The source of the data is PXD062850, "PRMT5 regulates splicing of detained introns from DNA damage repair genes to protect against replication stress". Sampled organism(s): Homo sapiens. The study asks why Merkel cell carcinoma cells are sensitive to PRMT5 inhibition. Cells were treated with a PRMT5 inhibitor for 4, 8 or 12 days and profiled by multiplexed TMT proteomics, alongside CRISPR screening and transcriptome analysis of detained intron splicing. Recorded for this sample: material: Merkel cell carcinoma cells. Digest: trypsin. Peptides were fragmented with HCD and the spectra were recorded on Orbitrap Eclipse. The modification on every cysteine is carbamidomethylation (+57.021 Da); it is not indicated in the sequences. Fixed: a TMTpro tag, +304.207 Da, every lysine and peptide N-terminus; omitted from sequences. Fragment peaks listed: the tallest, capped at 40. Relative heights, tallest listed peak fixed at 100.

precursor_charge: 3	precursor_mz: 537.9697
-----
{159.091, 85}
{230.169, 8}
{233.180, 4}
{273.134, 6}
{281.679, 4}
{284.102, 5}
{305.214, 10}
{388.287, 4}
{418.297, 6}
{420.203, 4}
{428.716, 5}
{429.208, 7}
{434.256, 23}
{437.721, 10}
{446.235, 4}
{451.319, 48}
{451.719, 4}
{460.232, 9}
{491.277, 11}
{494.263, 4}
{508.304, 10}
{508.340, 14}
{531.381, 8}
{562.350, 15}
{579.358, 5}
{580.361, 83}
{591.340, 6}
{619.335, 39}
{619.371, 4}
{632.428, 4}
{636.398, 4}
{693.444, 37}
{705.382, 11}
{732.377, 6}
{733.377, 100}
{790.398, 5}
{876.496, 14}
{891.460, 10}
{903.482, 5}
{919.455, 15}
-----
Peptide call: EGQNWLEK
Assignment confidence: firm, 99%
Elemental formula: C60[13C]14H116N14[15N]4O21
Calculated mass: 1610.8914 Da
Precursor error: -2.5 ppm
Share of listed intensity explained: 77%
Backbone bonds with an ion: 7 of 7
Residues whose order the peaks leave open: none
Identified fragments: 451.32 [y_1 +K] | 580.36 [y_2 +E] | 693.44 [y_3 +L] | 434.26 [b_1 +E] | 491.28 [b_2 +G] | 619.34 [b_3 +Q] | 733.38 [b_4 +N] | 919.46 [b_5 +W] | 562.35 [y_2-H2O] | 281.68 [y_2-H2O²⁺] | 591.34 [a_3] | 705.38 [a_4] | 891.46 [a_5] | 429.21 [int. WLE] | 159.09 [imm. W] | 305.21 [whole tag]